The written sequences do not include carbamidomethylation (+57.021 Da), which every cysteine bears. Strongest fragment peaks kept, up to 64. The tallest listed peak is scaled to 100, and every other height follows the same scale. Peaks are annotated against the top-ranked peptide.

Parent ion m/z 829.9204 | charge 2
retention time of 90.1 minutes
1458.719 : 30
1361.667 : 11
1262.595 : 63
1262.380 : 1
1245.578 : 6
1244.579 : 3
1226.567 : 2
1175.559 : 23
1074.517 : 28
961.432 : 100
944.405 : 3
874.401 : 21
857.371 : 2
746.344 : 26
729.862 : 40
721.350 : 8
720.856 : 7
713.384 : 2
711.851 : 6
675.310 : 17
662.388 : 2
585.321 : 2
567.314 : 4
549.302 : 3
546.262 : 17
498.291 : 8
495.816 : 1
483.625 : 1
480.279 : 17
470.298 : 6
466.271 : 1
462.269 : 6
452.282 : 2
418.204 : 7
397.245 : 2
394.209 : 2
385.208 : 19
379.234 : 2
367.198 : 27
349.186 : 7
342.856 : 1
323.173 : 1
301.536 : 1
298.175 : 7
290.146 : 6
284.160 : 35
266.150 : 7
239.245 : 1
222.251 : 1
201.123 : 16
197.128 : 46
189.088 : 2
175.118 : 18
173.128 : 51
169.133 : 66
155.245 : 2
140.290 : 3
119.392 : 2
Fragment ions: 169.133 (internal-VP-CO), 173.128 (a2), 175.118 (y1), 189.088 (internal-ST), 197.128 (internal-VP), 201.123 (b2), 266.150 (internal-PVS-H2O), 284.160 (internal-PVS), 290.146 (y2), 298.175 (b3), 379.234 (b4-H2O), 385.208 (internal-PVST), 397.245 (b4), 418.204 (y3), 466.271 (b5-H2O), 498.291 (internal-PVSTI), 546.262 (y4), 567.314 (b6-H2O), 585.321 (b6), 675.310 (y5), 720.856 (y13-H2O++), 721.350 (y13-NH3++), 729.862 (y13++), 746.344 (y6), 857.371 (y7-NH3), 874.401 (y7), 944.405 (y8-NH3), 961.432 (y8), 1074.517 (y9), 1175.559 (y10), 1244.579 (y11-H2O), 1245.578 (y11-NH3), 1262.595 (y11), 1361.667 (y12), 1458.719 (y13)
Top candidate: TVPVSTISQAEQQDR
Conf.: 0.99
Also possible: none
Calculated mass: 1657.8271 Da; Share of listed intensity explained: 88%; Bond coverage: 13 of 14; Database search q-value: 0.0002; Measured neutral mass: 1657.826 Da

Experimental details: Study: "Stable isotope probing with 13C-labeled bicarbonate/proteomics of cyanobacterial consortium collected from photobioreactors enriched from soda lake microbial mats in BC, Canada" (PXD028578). Material from Phormidium sp. OSCR was analysed. Cell pellets lysed in SDT buffer with bead beating and heating; FASP tryptic digestion; nanoLC on 50 cm PepMap C18 column, 260 min gradient, Q Exactive Plus Orbitrap; 13C/12C of peptides by Calis-p. The sample: material: cell pellet; treatment: 13C-bicarbonate (2% 13C); setting: stirred photobioreactor, 16:8 h light:dark. The digestion used trypsin. Which fragmentation method? HCD.